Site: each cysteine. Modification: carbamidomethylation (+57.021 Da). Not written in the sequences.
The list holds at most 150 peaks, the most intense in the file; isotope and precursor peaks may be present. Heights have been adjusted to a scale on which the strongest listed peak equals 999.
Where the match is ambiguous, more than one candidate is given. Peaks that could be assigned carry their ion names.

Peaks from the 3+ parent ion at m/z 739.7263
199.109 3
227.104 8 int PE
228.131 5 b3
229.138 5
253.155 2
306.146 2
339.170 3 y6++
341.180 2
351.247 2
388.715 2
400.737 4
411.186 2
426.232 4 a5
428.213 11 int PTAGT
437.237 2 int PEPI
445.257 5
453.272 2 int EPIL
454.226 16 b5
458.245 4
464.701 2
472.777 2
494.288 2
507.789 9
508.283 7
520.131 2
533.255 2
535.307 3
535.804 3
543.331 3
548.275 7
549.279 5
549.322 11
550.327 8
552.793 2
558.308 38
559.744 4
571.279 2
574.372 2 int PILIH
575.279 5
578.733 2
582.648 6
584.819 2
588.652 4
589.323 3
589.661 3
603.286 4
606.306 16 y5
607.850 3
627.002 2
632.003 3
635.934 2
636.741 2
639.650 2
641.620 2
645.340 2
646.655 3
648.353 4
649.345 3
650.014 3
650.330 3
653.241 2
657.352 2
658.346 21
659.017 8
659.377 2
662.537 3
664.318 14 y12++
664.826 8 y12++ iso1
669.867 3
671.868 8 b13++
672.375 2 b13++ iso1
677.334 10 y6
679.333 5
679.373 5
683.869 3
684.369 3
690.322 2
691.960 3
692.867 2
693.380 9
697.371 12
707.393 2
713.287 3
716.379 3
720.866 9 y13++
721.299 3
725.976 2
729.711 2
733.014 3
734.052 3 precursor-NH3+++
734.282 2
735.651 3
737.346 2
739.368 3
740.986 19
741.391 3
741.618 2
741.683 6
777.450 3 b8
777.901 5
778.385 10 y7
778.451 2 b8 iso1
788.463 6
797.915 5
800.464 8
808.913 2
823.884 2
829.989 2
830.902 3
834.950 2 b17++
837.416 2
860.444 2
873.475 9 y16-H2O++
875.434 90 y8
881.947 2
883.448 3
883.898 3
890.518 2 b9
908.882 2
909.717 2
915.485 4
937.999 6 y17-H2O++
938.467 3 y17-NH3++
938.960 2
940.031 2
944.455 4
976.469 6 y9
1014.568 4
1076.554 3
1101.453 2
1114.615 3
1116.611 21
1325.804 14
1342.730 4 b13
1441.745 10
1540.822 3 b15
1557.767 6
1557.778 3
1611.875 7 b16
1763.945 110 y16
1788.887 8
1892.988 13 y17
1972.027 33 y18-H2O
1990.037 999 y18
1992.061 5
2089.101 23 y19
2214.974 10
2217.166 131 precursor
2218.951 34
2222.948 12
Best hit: AGVPEPILIHDVTPTAGTICR (strong, 90%)
Molecular formula: C97H161N27O30S; Cleavages seen: 12 of 20; Observed mass: 2216.157 Da

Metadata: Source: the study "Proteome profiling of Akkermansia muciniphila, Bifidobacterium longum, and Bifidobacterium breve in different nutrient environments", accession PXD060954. The sample analysed here came from Akkermansia muciniphila ATCC BAA-835. The sample: strain: ATCC BAA-835; treatment: monoculture; medium: BHI base medium; material: cell pellet; time: 24 h. Enzymatic digestion was performed using trypsin. Spectra were acquired on timsTOF Pro.